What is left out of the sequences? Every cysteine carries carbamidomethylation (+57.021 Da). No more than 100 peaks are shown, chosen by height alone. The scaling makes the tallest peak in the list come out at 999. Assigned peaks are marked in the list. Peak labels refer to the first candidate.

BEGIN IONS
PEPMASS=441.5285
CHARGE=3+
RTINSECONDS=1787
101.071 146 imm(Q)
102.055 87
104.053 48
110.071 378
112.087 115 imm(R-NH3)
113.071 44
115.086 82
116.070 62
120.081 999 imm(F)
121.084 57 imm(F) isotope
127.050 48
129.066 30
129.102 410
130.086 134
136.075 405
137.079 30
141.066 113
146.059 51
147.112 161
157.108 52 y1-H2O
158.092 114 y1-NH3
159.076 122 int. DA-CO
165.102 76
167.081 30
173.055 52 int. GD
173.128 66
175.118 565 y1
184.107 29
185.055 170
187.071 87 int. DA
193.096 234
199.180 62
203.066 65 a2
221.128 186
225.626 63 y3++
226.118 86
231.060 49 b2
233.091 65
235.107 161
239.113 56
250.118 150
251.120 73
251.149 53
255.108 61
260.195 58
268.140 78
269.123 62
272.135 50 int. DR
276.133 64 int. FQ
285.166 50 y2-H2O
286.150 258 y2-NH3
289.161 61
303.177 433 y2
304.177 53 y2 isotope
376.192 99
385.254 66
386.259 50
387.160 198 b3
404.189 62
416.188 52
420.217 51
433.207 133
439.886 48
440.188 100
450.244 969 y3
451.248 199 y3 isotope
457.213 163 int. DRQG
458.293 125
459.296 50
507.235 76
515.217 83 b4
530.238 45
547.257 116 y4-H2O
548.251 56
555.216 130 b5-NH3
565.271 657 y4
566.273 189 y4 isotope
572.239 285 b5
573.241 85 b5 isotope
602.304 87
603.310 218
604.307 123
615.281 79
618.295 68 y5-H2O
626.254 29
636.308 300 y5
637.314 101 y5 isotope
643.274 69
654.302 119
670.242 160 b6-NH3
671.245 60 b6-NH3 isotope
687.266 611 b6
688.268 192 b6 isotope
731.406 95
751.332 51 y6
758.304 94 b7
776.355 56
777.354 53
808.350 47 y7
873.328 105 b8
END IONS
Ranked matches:
  DDRQGDADFQR | 0.99
Molecular formula: C52H79N19O22
Precursor error: -0.8 ppm
Intensity explained: 59%
From protein: F-actin cross-linking protein (MEDL_7186, A0A8S3Q5J1)
Location: 780-790
Species: Mytilus edulis
Order taken from the database: none

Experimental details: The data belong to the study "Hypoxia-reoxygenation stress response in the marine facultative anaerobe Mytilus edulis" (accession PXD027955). The sample is from Mytilus edulis. The sample: material: digestive gland mitochondria; extract: phosphoprotein enrichment; treatment: normoxic control. The proteins underwent trypsin digestion. Spectra from Q Exactive.